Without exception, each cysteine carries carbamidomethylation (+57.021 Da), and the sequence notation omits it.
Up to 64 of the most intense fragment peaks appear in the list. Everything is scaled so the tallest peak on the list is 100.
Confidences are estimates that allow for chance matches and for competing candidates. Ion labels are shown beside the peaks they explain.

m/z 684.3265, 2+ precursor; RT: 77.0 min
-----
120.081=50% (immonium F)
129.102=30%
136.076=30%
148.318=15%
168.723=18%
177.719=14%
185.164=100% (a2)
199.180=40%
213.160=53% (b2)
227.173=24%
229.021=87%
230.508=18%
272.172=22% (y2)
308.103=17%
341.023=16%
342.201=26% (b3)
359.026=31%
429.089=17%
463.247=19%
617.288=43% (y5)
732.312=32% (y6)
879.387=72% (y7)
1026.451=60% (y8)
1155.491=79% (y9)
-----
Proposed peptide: VIEFFDEDTPR
Est. probability: 99%
Modifications: none; Elemental formula: C62H90N14O21; Precursor error: -1.5 ppm; Matched intensity: 59%; Protein's organism: Homo sapiens; Precursor neutral mass: 1366.638 Da; Specificity: one end was not made by the enzyme; Residues whose order the peaks leave open: V1-I2, E7-T9, P10-R11

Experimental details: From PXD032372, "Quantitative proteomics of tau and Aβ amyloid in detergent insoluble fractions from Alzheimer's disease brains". The sample analysed here came from Homo sapiens. Recorded for this sample: material: frontal cortex; clinical group: Alzheimer's disease. Digested with trypsin. The spectra come from Orbitrap Eclipse, and fragmentation was by HCD.